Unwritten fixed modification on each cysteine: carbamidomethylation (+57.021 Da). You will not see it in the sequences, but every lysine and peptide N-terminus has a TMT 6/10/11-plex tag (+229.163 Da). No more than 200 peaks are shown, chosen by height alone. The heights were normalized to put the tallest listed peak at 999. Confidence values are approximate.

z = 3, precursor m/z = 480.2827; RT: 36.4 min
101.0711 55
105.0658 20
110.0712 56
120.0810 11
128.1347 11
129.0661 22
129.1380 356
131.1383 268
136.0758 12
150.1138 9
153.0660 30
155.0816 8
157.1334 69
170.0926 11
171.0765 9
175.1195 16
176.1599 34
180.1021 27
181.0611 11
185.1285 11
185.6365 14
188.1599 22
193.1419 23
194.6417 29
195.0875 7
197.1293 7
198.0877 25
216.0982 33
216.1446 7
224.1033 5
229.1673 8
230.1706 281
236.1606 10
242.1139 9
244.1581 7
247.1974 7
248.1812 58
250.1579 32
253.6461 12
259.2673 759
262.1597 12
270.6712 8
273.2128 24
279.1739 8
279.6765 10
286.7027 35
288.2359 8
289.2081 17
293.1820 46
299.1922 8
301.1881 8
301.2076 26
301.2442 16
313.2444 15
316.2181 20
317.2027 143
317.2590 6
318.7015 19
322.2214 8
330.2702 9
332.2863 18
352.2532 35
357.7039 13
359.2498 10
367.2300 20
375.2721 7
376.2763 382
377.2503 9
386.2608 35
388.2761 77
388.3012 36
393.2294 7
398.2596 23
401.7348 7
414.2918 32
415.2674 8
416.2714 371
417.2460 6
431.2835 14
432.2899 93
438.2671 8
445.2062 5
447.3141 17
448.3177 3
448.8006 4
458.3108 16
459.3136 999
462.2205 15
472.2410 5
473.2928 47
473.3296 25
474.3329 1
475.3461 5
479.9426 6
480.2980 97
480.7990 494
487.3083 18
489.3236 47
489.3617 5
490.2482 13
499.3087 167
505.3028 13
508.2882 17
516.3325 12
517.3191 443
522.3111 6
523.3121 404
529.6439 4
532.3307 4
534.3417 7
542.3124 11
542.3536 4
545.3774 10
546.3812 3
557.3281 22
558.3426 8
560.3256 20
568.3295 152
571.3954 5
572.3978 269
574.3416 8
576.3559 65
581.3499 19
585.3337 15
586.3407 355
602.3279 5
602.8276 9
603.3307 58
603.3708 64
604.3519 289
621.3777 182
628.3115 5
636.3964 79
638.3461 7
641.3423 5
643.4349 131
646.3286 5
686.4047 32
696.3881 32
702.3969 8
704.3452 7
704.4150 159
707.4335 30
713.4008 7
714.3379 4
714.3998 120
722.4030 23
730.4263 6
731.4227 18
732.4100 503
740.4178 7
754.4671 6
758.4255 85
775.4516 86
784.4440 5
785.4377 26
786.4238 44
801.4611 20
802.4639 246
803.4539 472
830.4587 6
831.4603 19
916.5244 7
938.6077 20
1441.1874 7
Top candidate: SVTSQAIM[Oxidation]K, firm, 99%
Mods: oxidation on M8
Calculated mass: 1437.8267 Da
Bonds covered: 8 of 8
From protein: Oligopeptide transport ATP-binding protein OppD (oppD, P24136)
Location: 51-59
Taxon: Bacillus subtilis
Order not shown by the fragments: none
What each peak is:
459.31 → y2-CH4SO+
732.41 → b5+
803.45 → b6+
517.32 → b3+
523.31 → y2+
376.28 → y1+
416.27 → b2+
129.14 → tag reporter
586.34 → b4-H2O+
604.35 → b4+
230.17 → cleaved tag
572.40 → y3-CH4SO+
131.14 → tag reporter
499.31 → b3-H2O+
704.42 → a5+
317.20 → b1+
643.43 → y4-CH4SO+
714.40 → b5-H2O+
775.45 → a6+
636.40 → y3+
388.28 → a2+
157.13 → internal AI-CO
576.36 → a4+
101.07 → imm. Q
489.32 → a3+
786.42 → b6-NH3+
286.70 → y3-CH4SO++
216.10 → internal SQ
707.43 → y4+
785.44 → b6-H2O+
198.09 → internal SQ-H2O
398.26 → b2-H2O+
318.70 → y3++
289.21 → a1+
505.30 → y2-H2O+
253.65 → y2-NH3++
262.16 → y2++
185.13 → internal AI
128.13 → tag reporter
359.25 → y1-NH3+
916.52 → b7+

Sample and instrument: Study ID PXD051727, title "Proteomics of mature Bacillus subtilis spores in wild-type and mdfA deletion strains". Origin (species): Bacillus subtilis PY79. Digested with trypsin. The mass spectrometer used for acquisition was Orbitrap Fusion.